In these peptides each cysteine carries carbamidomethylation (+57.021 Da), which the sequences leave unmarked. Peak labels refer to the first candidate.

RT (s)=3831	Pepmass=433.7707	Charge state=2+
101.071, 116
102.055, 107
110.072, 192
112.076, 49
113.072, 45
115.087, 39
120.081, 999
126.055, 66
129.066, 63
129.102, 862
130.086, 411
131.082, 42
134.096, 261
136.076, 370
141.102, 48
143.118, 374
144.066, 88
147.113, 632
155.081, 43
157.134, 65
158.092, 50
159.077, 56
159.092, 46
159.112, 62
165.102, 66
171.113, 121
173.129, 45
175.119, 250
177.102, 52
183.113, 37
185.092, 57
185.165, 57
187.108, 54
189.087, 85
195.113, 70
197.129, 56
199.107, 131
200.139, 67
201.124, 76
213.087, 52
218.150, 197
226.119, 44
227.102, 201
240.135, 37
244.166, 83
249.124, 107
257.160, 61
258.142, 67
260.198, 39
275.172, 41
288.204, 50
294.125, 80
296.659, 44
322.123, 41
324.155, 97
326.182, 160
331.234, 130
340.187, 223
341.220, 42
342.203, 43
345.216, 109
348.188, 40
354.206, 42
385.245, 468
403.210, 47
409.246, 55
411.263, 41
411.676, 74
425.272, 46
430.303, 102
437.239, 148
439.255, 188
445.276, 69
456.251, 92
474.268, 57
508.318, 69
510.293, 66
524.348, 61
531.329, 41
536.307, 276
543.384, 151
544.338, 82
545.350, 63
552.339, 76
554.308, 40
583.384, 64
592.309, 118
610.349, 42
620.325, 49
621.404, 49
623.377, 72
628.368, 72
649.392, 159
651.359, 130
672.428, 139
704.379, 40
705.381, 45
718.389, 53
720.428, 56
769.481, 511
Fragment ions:
mz,ion
102.06,Imm-E
129.10,y1-H2O
130.09,y1-NH3
147.11,y1
177.10,b2-H2O
195.11,b2
200.14,y2-H2O
201.12,y2-NH3
218.15,y2
324.16,b3
331.23,y3
340.19,internal PEI
342.20,internal EIV
385.25,y7^2+
409.25,a4
430.30,y4
437.24,b4
439.26,internal PEIV
536.31,b5
543.38,y5
552.34,internal PEIVL
623.38,internal PEIVLA
649.39,b6
672.43,y6
720.43,b7
769.48,y7
Peptide call: PPEIVLAK (confidence 99%)
Modified residues: none
Elemental formula: C41H71N9O11
Cleavages seen: 7 of 7
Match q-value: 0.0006
Protein match: Nebulin (Neb, A0A571BF58)
Position in protein: 5130-5137
Protein's organism: Mus musculus
Residues the ladder does not order: none

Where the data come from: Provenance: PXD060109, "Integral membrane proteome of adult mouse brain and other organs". Sample from Mus musculus. The sample: genotype: wild type; material: skeletal muscle; extract: integral membrane fraction (carbonate-extracted); time: adult. Enzymatic digestion was performed using trypsin.